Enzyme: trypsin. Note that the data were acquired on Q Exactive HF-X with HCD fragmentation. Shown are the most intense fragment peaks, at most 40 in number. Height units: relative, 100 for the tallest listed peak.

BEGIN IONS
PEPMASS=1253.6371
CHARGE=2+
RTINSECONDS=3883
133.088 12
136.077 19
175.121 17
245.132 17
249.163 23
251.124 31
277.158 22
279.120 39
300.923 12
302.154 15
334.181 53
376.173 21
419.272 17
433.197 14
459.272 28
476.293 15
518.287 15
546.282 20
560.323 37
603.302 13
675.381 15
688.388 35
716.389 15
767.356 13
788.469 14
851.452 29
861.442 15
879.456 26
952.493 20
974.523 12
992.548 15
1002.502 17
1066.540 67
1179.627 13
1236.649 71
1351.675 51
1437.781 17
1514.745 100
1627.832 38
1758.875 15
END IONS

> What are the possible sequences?
- YLGLGPFMIYDGINTYQTGQVR, very high, 99%

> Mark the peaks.
136.077,imm(Y)
175.121,y1
245.132,internal-PF
249.163,a2
251.124,internal-FM-CO
277.158,b2
279.120,internal-FM
302.154,internal-GPF
334.181,b3
376.173,internal-PFM
433.197,internal-GPFM
459.272,y4
560.323,y5
688.388,y6
767.356,internal-PFMIYD
851.452,y7
861.442,b8-H2O
879.456,b8
952.493,y8
974.523,b9-H2O
992.548,b9
1066.540,y9
1179.627,y10
1236.649,y11
1351.675,y12
1514.745,y13
1627.832,y14
1758.875,y15

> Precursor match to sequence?
The deviation from the calculated m/z of 1253.6254 is +9.3 ppm.